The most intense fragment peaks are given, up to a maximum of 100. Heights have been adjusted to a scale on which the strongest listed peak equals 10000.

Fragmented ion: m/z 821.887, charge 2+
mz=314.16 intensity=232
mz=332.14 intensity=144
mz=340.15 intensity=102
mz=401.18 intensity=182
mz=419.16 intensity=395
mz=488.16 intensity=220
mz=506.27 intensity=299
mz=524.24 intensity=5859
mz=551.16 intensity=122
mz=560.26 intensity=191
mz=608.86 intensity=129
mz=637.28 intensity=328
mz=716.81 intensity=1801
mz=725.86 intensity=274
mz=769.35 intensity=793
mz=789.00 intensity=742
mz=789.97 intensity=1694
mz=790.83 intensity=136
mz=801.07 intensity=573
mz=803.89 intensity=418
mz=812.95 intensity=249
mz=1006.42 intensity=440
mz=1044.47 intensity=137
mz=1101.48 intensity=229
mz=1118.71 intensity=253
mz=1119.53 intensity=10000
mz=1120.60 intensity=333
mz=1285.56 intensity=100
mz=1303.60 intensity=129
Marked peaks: 340.15: y3 | 506.27: y5-H2O | 524.24: y5 | 637.28: y6 | 812.95: precursor-H2O^2 | 1006.42: b7 | 1101.48: b8-H2O | 1119.53: b8 | 1120.60: b8 13C | 1303.60: b10
Best candidate: [TMT6plex]-QSESEDTLPSFSS (prob. 90%)
Mods: a TMT 6/10/11-plex tag on the N-terminus
Formula: C66[13C]4H108N15[15N]O29
Intensity explained: 68%
Backbone bonds with an ion: 3 of 12
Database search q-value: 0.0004
Species: Homo sapiens
Observed mass: 1641.759 Da

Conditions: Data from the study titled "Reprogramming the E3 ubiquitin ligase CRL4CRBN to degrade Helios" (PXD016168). The sample analysed here came from Homo sapiens. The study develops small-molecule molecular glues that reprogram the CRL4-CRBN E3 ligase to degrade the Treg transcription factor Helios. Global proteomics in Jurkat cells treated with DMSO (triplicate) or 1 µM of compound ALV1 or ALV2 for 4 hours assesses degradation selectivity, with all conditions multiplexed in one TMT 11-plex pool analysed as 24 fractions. The protease used was trypsin. Spectra from Orbitrap Fusion Lumos, fragmentation method CID. Low-resolution MS/MS; allow 0.5 m/z on fragment masses.